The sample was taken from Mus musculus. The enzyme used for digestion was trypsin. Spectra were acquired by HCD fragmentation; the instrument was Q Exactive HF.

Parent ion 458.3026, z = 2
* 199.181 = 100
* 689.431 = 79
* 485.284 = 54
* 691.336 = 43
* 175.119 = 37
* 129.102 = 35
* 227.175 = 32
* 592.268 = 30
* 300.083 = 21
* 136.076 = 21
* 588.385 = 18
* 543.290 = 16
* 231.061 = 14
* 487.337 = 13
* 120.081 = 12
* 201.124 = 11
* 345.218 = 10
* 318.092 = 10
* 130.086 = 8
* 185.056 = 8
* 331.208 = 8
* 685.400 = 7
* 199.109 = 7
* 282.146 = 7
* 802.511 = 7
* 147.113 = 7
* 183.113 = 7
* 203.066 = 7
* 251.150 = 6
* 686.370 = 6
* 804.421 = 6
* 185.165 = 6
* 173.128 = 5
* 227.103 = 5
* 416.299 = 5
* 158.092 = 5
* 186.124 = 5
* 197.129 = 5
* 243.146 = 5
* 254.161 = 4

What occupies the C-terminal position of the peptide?
Arginine, R.

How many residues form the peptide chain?
Residue count: 8.

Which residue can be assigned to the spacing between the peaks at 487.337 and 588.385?
It works out to 101.048, which fits threonine (T) (residue mass 101.048).

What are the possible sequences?
LITTALKR - 99%

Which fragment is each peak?
158.092 [y1-NH3] | 175.119 [y1] | 199.181 [a2] | 227.175 [b2] | 345.218 [y6 2+] | 416.299 [y3] | 487.337 [y4] | 588.385 [y5] | 689.431 [y6] | 802.511 [y7]

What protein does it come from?
Dehydrogenase/reductase SDR family member 4 (Dhrs4, Q99LB2), residues 100 to 107.

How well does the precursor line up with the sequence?
The computed m/z is 458.3029; the error is therefore -0.7 ppm.